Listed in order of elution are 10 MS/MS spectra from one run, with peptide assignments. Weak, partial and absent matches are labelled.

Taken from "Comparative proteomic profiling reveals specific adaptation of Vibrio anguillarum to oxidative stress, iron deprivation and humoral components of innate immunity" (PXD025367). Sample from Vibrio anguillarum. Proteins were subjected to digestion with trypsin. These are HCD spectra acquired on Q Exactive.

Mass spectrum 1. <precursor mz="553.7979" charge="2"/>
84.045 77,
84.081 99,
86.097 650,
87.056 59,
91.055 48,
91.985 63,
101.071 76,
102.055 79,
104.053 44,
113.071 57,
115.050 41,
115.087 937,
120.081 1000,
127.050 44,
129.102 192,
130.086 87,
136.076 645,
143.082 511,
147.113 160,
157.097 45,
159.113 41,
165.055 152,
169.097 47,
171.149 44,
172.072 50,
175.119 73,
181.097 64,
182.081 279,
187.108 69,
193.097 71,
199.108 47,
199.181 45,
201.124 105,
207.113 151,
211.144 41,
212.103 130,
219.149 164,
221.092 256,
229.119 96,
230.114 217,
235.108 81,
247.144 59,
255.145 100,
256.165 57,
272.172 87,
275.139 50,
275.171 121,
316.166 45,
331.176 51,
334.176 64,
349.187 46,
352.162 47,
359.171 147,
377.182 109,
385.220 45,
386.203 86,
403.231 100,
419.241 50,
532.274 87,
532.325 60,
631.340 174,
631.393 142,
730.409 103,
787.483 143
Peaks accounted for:
  147.113 y1
  275.171 y3
  403.231 y4
  532.274 y5
  631.340 y6
  730.409 y7
  143.082 b1
  230.114 b2
  377.182 b3
  129.102 y1-H2O
  130.086 y1-NH3
  201.124 y2-NH3
  385.220 y4-H2O
  386.203 y4-NH3
  212.103 b2-H2O
  359.171 b3-H2O
  115.087 a1
  349.187 a3
  207.113 SF-CO internal
  219.149 FV-CO internal
  229.119 VE internal
  235.108 SF internal
  247.144 FV internal
  316.166 SFV-H2O internal
  334.176 SFV internal
  84.045 immonium E-H2O
  84.081 immonium K-NH3
  101.071 immonium Q
  102.055 immonium E
  120.081 immonium F
Sequences that fit:
  (+43.01)-VSFVVEQGAK [probable, 85%]
Modifications: carbamylation on the N-terminus
Monoisotopic mass: 1105.5768 Da
Bond coverage: 8 of 9
Source protein: Cold-shock protein (DYL72_00450, A0A191W407)

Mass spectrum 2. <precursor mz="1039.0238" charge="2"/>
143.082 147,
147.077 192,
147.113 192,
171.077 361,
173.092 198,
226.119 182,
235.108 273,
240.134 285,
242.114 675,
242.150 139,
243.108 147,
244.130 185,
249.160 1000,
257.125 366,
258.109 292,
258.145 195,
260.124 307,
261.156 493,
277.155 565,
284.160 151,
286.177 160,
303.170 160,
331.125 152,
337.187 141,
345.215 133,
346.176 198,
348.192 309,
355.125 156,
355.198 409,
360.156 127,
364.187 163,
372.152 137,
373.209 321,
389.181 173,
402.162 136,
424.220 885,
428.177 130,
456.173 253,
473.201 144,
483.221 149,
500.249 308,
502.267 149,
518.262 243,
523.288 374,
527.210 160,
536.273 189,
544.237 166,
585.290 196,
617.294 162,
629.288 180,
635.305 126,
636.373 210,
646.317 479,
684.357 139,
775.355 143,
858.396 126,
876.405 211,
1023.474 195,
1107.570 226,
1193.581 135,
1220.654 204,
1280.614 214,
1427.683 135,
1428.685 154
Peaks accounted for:
  147.077 y1
  389.181 y3
  646.317 y5
  775.355 y6
  876.405 y7
  1023.474 y8
  1193.581 y10
  1280.614 y11
  1427.683 y12
  277.155 b2
  364.187 b3
  536.273 b5
  257.125 y2-H2O
  258.109 y2-NH3
  372.152 y3-NH3
  629.288 y5-NH3
  858.396 y7-H2O
  346.176 b3-H2O
  518.262 b5-H2O
  249.160 a2
  240.134 SGL-H2O internal
  242.114 STA-H2O internal
  258.145 SGL internal
  260.124 STA internal
  286.177 TAL internal
  348.192 LFS internal
  373.209 LSTA internal
  500.249 KENQ internal
  1428.685 y12 M+1
Sequences that fit:
  YLSTALFSGLFTEKENQQ as its M+1 isotope [confident, 99%]
Modifications: none
Monoisotopic mass: 2075.0211 Da
Bond coverage: 12 of 17
Source protein: Cysteine synthase (cysK, A0A191W2I1)

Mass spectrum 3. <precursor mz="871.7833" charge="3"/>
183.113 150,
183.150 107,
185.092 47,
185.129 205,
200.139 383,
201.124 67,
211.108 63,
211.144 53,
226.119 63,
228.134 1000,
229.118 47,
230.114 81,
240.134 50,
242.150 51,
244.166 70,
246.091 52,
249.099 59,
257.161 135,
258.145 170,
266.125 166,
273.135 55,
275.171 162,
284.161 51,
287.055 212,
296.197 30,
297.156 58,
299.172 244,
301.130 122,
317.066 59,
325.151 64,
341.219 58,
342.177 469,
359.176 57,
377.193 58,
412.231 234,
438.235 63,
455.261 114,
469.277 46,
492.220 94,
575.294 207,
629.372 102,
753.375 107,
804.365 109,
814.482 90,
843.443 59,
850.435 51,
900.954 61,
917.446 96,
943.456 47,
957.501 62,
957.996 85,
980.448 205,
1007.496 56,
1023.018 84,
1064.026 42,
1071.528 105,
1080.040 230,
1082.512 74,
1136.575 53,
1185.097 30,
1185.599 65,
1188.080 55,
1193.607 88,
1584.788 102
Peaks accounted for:
  275.171 y2
  412.231 y3
  575.294 y4
  804.365 y6
  917.446 y7
  850.435 y13^2
  900.954 y14^2
  957.501 y15^2
  1023.018 y16^2
  1080.040 y17^2
  1136.575 y18^2
  1193.607 y19^2
  228.134 b2
  342.177 b3
  455.261 b4
  257.161 y2-H2O
  258.145 y2-NH3
  1071.528 y17-NH3^2
  1185.097 y19-NH3^2
  325.151 b3-NH3
  438.235 b4-NH3
  200.139 a2
  246.091 NM internal
  266.125 HQ internal
  273.135 YH-CO internal
  301.130 YH internal
  341.219 INI internal
  359.176 INM internal
  957.996 y15^2 M+1
  1185.599 y19-NH3^2 M+1
Sequences that fit:
  (+43.01)-AININMLTRPELTWLNDYHQK [likely, 80%]

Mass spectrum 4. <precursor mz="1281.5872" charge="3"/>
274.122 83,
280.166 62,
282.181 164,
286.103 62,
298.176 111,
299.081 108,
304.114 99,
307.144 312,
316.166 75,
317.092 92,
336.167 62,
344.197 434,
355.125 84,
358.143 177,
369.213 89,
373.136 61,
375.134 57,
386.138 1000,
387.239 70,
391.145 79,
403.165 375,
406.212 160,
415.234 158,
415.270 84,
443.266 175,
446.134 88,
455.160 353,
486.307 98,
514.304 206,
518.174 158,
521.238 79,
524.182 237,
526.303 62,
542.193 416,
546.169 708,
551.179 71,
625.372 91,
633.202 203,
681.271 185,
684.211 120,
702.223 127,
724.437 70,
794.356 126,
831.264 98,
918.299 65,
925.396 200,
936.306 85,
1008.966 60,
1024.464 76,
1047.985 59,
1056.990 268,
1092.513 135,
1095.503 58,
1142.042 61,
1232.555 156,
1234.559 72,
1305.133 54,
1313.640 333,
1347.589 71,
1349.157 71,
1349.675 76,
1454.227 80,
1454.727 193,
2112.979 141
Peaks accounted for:
  307.144 y2
  406.212 y3
  521.238 y4
  681.271 y5
  794.356 y6
  925.396 y7
  1024.464 y8
  1095.503 y9
  1232.555 y10
  1347.589 y11
  2112.979 y18
  1056.990 y18^2
  1092.513 y19^2
  1142.042 y20^2
  1313.640 y23^2
  1349.157 y24^2
  1454.227 y26^2
  386.138 b3
  546.169 b4
  633.202 b5
  936.306 b8
  1047.985 y18-H2O^2
  1305.133 y23-NH3^2
  702.223 b6-H2O
  831.264 b7-H2O
  918.299 b8-H2O
  358.143 a3
  518.174 a4
  274.122 LC(+57.02) internal
  280.166 SPL-H2O internal
  282.181 PLA internal
  286.103 SSE-H2O internal
  298.176 SPL internal
  304.114 SSE internal
  316.166 APF internal
  336.167 PHT internal
  344.197 PFV internal
  369.213 SPLA internal
  375.134 C(+57.02)DV internal
  391.145 SSES internal
  403.165 ELC(+57.02) internal
  415.234 APFV internal
  443.266 PFVV internal
  514.304 PFVVA internal
  526.303 PLAPF internal
  625.372 PLAPFV internal
  1454.727 y26^2 M+1
Sequences that fit:
  C(+39.99)ELC(+57.02)SSESPLAPFVVAPHTMVTVDHAVMLC(+57.02)DVC(+57.02)K [likely, 70%]

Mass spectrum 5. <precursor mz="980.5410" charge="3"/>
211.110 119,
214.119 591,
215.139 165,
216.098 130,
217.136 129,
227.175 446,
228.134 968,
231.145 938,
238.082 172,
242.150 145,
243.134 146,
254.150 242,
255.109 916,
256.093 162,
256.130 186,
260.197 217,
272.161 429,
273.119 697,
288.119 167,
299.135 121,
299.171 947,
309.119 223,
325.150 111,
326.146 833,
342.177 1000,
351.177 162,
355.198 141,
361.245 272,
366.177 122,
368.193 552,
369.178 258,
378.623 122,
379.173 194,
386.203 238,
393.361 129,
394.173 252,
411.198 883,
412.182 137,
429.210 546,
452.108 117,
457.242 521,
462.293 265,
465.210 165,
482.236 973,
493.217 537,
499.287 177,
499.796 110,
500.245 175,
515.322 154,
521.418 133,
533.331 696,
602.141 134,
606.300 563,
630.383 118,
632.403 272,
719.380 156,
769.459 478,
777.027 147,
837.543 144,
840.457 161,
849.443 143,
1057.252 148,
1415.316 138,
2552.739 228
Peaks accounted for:
  260.197 y2
  361.245 y3
  462.293 y4
  533.331 y5
  632.403 y6
  769.459 y7
  214.119 b2
  342.177 b3
  429.210 b4
  500.245 b5
  840.457 b8
  515.322 y5-H2O
  325.150 b3-NH3
  411.198 b4-H2O
  412.182 b4-NH3
  482.236 b5-H2O
  254.150 SAI-H2O internal
  255.109 GQS-H2O internal
  272.161 SAI internal
  273.119 GQS internal
  299.171 AIN internal
  355.198 LPSG internal
  366.177 EHV internal
  379.173 PSGH internal
  386.203 SAIN internal
  493.217 PSGHN internal
  606.300 PSGHNL internal
Sequences that fit:
  (+43.01)-IGQSAINLPSGHNLILEQLEHVATTIK [possible, 40%]

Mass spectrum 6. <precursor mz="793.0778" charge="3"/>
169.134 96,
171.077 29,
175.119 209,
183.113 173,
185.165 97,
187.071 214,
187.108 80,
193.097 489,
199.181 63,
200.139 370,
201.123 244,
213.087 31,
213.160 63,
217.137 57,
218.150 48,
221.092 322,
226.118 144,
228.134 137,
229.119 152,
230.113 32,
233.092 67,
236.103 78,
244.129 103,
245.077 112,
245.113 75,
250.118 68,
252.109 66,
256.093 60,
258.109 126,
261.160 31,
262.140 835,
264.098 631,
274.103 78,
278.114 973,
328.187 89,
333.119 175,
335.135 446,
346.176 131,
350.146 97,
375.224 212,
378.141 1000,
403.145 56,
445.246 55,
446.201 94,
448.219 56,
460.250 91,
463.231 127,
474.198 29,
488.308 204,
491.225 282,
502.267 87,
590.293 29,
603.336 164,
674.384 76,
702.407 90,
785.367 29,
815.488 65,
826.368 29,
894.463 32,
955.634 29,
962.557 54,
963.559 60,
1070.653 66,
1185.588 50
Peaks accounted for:
  262.140 y2
  375.224 y3
  488.308 y4
  603.336 y5
  702.407 y6
  815.488 y7
  962.557 y8
  894.463 y16^2
  264.098 b2
  378.141 b3
  491.225 b4
  590.293 b5
  244.129 y2-H2O
  245.113 y2-NH3
  474.198 b4-NH3
  236.103 a2
  350.146 a3
  463.231 a4
  328.187 LVD internal
  963.559 y8 M+1
Sequences that fit:
  (+43.01)-GYNIVSGSTENHLFLVDLIDK [probable, 85%]
Modifications: carbamylation on the N-terminus
Monoisotopic mass: 2376.1961 Da
Bond coverage: 11 of 20
Source protein: Serine hydroxymethyltransferase (glyA, A0ABD4QW97)

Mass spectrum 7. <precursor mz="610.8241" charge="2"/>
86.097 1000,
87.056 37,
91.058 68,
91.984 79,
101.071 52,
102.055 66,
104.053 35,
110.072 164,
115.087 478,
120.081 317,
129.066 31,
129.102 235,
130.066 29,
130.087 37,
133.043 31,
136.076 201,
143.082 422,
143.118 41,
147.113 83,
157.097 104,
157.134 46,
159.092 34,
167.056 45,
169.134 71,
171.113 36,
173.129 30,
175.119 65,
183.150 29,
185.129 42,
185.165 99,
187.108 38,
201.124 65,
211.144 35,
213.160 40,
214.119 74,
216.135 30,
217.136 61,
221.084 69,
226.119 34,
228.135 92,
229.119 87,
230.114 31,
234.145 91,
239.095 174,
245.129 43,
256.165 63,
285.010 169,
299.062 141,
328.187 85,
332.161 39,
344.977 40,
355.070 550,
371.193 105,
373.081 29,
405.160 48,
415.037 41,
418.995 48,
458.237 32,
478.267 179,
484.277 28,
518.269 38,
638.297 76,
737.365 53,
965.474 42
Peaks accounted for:
  147.113 y1
  234.145 y2
  478.267 y4
  638.297 y5
  737.365 y6
  965.474 y8
  143.082 b1
  256.165 b2
  371.193 b3
  484.277 b4
  129.102 y1-H2O
  130.087 y1-NH3
  216.135 y2-H2O
  115.087 a1
  185.165 LV-CO internal
  201.124 ID-CO internal
  213.160 LV internal
  217.136 PF-CO internal
  229.119 ID internal
  245.129 PF internal
  328.187 DLV internal
  332.161 PFS internal
  405.160 C(+57.02)PF internal
  86.097 immonium L/I
  120.081 immonium F
  133.043 immonium C(cam)
Sequences that fit:
  (+43.01)-VIDLVC(+57.02)PFSK [probable, 90%]
Modifications: carbamylation on the N-terminus and carbamidomethylation on C6
Monoisotopic mass: 1219.6271 Da
Bond coverage: 8 of 9
Source protein: ATP synthase subunit beta (atpD, A0A191W7F8)

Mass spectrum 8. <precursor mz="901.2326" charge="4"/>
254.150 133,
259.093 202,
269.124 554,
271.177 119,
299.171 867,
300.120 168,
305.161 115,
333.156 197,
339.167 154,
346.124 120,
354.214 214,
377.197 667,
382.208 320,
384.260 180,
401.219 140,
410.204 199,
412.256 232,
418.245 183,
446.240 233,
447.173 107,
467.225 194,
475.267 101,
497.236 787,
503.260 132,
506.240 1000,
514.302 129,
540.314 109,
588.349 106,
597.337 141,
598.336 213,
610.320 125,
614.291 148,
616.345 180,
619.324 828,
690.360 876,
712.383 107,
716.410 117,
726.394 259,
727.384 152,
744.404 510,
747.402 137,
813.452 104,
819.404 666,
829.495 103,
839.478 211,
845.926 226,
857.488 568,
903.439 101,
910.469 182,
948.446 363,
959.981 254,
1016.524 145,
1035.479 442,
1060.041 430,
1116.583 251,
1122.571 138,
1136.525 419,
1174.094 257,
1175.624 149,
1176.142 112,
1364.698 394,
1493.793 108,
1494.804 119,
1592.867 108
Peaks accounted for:
  377.197 y3
  506.240 y4
  619.324 y5
  690.360 y6
  819.404 y7
  410.204 y7^2
  948.446 y8
  1035.479 y9
  1136.525 y10
  845.926 y15^2
  903.439 y16^2
  959.981 y17^2
  1016.524 y18^2
  1060.041 y19^2
  1116.583 y20^2
  1174.094 y21^2
  299.171 b3
  412.256 b4
  540.314 b6
  597.337 b7
  744.404 b8
  857.488 b9
  726.394 b8-H2O
  727.384 b8-NH3
  839.478 b9-H2O
  271.177 a3
  384.260 a4
  716.410 a8
  829.495 a9
  259.093 EE internal
  333.156 GAGF internal
  346.124 SEE internal
  447.173 TSEE internal
  598.336 b7 M+1
Sequences that fit:
  IQGIGAGFIP(+15.99)GNLDLSLIDRVEAVTSEEAIEMAR as its M+1 isotope [probable, 85%]
Modifications: oxidation on P10
Monoisotopic mass: 3599.8505 Da
Bond coverage: 21 of 33
Source protein: Cysteine synthase (cysK, A0A191W2I1)

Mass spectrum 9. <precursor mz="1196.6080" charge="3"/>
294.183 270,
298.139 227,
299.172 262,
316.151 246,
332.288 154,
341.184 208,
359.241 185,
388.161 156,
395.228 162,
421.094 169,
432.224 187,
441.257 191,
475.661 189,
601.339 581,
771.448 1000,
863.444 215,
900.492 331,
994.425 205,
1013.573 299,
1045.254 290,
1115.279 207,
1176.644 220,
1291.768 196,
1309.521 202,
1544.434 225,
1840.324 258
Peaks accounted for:
  359.241 y3
  601.339 y5
  771.448 y7
  900.492 y8
  1013.573 y9
  1176.644 y10
  316.151 b3
  298.139 b3-H2O
  299.172 GLQ internal
  432.224 IGFN internal
Sequences that fit:
  LSDLGYTNSAQSGLQIGFNSLDQYLEGLNQAIR as its M+2 isotope [possible, 55%]

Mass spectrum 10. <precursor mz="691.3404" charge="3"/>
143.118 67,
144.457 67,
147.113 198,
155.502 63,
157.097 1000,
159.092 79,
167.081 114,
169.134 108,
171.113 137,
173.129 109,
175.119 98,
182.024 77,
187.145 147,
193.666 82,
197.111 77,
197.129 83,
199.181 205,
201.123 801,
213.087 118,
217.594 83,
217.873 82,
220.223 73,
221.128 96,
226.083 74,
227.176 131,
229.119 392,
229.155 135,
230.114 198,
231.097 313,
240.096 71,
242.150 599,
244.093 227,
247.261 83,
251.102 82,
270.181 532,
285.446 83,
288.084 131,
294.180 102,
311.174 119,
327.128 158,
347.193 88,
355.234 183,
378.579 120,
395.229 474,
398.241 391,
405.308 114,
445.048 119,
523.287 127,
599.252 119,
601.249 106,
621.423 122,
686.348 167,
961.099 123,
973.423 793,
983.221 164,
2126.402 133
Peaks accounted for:
  147.113 y1
  294.180 y2
  395.229 y3
  523.287 y4
  686.348 y5
  973.423 y8
  157.097 b1
  270.181 b2
  398.241 b3
  288.084 DGD internal
  355.234 LQL internal
Sequences that fit:
  (+43.01)-LLQLMNETIDGDYQTFK [probable, 90%]
Modifications: carbamylation on the N-terminus
Monoisotopic mass: 2070.9932 Da
Bond coverage: 9 of 16
Source protein: Pyruvate dehydrogenase E1 component (aceE, A0A289G9Q7)